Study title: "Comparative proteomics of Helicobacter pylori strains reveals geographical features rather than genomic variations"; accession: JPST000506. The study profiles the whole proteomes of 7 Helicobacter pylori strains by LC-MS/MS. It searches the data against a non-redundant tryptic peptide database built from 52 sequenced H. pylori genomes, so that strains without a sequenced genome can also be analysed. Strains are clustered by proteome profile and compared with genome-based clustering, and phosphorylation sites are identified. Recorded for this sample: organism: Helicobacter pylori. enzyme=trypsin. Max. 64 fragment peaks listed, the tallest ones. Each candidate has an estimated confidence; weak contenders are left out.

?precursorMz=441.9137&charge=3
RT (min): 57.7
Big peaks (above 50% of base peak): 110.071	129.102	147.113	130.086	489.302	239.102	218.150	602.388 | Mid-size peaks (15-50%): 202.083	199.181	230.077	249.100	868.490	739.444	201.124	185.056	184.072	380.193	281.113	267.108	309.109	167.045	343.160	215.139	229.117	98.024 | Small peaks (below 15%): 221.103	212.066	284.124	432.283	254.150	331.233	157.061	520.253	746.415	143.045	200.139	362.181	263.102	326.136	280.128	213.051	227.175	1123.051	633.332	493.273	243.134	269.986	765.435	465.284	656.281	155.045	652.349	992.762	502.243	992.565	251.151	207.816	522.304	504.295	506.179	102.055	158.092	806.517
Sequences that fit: {"NDLIEHLGTIAK": "99%"}
Modifications: none
Formula: C58H98N16O19
Calculated monoisotopic mass: 1322.7194 Da
Mass error: -0.1 ppm
Cleavages seen: 10 of 11
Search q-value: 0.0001
Protein match: Chaperone protein HtpG (htpG, P56116)
Observed mass: 1322.719 Da
Order taken from the database: N1-D2
Annotation: 147.113 = y1 | 218.150 = y2 | 331.233 = y3 | 432.283 = y4 | 489.302 = y5 | 602.388 = y6 | 739.444 = y7 | 868.490 = y8 | 230.077 = b2 | 343.160 = b3 | 129.102 = y1-H2O | 130.086 = y1-NH3 | 200.139 = y2-H2O | 201.124 = y2-NH3 | 212.066 = b2-H2O | 213.051 = b2-NH3 | 326.136 = b3-NH3 | 202.083 = a2 | 199.181 = int. LI-CO | 215.139 = int. TI | 227.175 = int. LI | 229.117 = int. DL | 243.134 = int. IE | 249.100 = int. EH-H2O | 251.151 = int. HL | 267.108 = int. EH | 362.181 = int. IEH-H2O | 380.193 = int. IEH | 493.273 = int. LIEH | 102.055 = E immonium | 110.071 = H immonium